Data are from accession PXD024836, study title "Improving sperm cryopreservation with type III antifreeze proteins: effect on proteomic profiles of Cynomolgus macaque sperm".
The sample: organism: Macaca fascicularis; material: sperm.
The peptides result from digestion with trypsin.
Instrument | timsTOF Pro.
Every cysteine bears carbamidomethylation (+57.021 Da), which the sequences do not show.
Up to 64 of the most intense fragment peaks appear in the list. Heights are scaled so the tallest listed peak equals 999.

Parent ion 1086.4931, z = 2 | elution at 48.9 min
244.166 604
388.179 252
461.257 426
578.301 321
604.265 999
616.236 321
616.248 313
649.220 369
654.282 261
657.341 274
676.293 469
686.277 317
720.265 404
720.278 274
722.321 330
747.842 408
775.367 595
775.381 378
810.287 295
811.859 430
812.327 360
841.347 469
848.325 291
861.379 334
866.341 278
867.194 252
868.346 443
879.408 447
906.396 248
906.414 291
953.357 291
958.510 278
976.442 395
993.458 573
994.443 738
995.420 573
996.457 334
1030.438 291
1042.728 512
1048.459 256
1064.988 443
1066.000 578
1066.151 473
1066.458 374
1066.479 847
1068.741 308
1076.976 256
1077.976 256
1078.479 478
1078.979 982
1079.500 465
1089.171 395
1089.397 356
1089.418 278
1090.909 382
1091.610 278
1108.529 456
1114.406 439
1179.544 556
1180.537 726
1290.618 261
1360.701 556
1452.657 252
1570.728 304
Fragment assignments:
244.166: y2+
604.265: y6+
616.248: b6+
775.381: y7+
848.325: b8-H2O+
866.341: b8+
906.414: y8+
976.442: y9-NH3+
993.458: y9+
1048.459: b10-H2O+
1066.458: b10+
1077.976: prec-NH3++
1078.479: prec-NH3++ isotope
1078.979: prec-NH3++ 2nd isotope
1179.544: b11+
1452.657: y13-NH3+
Ranking:
- AQDTAESYSLISMK(carb)GMGDPK	40%
Measured neutral mass: 2170.972 Da